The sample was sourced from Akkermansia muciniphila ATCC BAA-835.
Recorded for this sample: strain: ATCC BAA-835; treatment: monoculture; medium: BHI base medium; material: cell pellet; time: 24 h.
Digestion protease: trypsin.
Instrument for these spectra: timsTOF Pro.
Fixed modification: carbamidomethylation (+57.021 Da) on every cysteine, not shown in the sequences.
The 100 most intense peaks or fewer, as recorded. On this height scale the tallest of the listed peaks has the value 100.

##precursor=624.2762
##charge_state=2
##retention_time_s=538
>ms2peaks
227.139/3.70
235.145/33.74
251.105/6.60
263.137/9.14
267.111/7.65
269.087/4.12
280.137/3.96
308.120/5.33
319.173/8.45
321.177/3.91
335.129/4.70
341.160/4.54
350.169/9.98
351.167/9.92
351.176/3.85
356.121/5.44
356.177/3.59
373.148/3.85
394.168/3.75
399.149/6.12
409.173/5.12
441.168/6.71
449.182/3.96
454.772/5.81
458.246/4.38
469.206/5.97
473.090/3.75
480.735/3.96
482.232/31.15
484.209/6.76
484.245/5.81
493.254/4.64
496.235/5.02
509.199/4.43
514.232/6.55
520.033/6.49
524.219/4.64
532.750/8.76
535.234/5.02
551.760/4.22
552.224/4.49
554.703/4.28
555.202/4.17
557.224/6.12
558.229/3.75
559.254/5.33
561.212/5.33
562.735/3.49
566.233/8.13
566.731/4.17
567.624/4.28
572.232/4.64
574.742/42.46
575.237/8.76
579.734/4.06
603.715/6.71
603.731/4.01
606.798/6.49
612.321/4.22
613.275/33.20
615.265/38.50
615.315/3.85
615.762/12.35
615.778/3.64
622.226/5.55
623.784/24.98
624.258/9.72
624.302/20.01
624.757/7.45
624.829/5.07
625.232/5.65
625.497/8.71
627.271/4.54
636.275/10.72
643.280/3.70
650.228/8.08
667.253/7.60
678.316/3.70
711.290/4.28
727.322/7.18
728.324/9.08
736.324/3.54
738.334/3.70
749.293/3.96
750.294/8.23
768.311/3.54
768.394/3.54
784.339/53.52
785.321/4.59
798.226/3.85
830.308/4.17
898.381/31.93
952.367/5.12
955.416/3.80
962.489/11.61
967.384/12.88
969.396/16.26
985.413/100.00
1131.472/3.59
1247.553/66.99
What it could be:
1) VYSNGNMYGSR, 0.99
Modified residues: none
Calculated mass: 1246.5401 Da
Backbone bonds with an ion: 8 of 10
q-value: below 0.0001
Interpreted peaks: 235.145 a2, 263.137 b2, 319.173 y3, 350.169 b3, 373.148 internal-SNGN, 482.232 y4, 484.209 y9-H2O^2+, 566.233 y10-NH3^2+, 566.731 y10-NH3^2+ iso1, 574.742 y10^2+, 613.275 y5, 615.265 precursor-H2O^2+, 615.762 precursor-H2O^2+ iso1, 727.322 y6, 749.293 b7-NH3, 784.339 y7, 898.381 y8, 985.413 y9